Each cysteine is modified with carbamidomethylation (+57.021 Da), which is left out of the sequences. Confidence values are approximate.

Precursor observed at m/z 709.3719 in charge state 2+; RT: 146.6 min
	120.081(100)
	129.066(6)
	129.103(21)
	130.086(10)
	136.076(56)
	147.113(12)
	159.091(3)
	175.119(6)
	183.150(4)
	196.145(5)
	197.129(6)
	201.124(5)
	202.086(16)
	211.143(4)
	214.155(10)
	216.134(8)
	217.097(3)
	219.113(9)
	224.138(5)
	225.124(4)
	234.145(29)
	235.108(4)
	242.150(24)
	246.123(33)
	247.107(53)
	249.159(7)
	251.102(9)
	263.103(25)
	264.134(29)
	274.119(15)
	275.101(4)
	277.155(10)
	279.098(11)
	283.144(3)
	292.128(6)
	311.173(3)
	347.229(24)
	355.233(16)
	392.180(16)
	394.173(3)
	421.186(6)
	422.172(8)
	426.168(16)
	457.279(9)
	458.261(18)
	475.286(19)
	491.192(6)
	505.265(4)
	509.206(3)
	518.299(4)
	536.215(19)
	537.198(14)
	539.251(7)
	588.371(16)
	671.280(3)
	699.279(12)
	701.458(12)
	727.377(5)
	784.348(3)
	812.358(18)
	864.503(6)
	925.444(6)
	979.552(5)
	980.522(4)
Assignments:
| m/z | ion |
|---|---|
| 147.113 | y1 |
| 234.145 | y2 |
| 347.229 | y3 |
| 475.286 | y4 |
| 588.371 | y5 |
| 701.458 | y6 |
| 979.552 | y8 |
| 292.128 | b2 |
| 129.103 | y1-H2O |
| 130.086 | y1-NH3 |
| 216.134 | y2-H2O |
| 457.279 | y4-H2O |
| 458.261 | y4-NH3 |
| 274.119 | b2-H2O |
| 275.101 | b2-NH3 |
| 421.186 | b3-H2O |
| 422.172 | b3-NH3 |
| 536.215 | b4-H2O |
| 537.198 | b4-NH3 |
| 699.279 | b5-H2O |
| 812.358 | b6-H2O |
| 925.444 | b7-H2O |
| 264.134 | a2 |
| 201.124 | int LS |
| 214.155 | int IQ-CO |
| 235.108 | int FD-CO |
| 242.150 | int IQ |
| 249.159 | int YL-CO |
| 251.102 | int DY-CO |
| 263.103 | int FD |
| 277.155 | int YL |
| 279.098 | int DY |
| 355.233 | int LIQ |
| 392.180 | int DYL |
| 426.168 | int YFD |
| 505.265 | int DYLI |
| 518.299 | int YLIQ |
| 539.251 | int FDYL |
| 120.081 | Imm-F |
| 136.076 | Imm-Y |
Peptide matches: {"QYFDYLIQLSK": "99%"}
Chemical formula: C68H100N14O19; Calculated mass: 1416.7289 Da; Intensity explained: 77%; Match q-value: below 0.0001; Species: Proteus mirabilis; Order not fixed by the main ion series: Q1-Y2, D4-Y5

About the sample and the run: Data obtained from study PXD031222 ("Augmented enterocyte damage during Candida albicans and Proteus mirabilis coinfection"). The study covers Candida albicans and Proteus mirabilis HI4320. The sample: strain: HI4320; medium: KBM cell culture medium; treatment: none (unconditioned medium); time: 5 h. The proteins underwent trypsin digestion. What were the spectra measured on? Q Exactive HF.